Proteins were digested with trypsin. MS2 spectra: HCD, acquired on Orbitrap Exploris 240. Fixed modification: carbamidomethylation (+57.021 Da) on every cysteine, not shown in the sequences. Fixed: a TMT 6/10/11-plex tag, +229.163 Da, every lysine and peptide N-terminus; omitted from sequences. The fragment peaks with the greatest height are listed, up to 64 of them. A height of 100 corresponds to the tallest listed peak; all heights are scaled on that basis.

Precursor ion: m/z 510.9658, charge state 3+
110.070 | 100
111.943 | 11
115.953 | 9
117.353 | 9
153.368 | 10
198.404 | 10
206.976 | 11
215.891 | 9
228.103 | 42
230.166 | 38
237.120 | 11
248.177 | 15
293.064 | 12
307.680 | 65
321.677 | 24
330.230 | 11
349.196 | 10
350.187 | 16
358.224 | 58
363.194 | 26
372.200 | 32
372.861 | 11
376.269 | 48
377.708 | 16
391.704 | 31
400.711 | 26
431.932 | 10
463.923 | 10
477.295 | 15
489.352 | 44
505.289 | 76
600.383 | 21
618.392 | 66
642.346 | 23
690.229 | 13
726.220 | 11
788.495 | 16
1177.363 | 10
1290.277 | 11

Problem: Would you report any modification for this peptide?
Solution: No, none to report.

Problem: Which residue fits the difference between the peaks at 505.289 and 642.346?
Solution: The match is histidine (H): gap 137.057, residue mass 137.059.

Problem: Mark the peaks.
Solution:
y1+ +K	376.269
y2+ +I	489.352
y3+ +E	618.392
y5+ +GI	788.495
b1+ +Q	358.224
b2+ +F	505.289
b3+ +H	642.346
b3++	321.677
b4++ +T	372.200
b5++ +G	400.711
y3-H2O+	600.383
b4-H2O++	363.194
b5-H2O++	391.704
a1+	330.230
a2+	477.295
immonium H	110.070
intact tag	230.166

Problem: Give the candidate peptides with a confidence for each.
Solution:
* QFHTGIEIK, 99%

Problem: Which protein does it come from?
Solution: Protein argonaute-2 (Ago2, Q8CJG0), residues 442 to 450.

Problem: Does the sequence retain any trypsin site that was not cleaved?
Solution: No site was missed.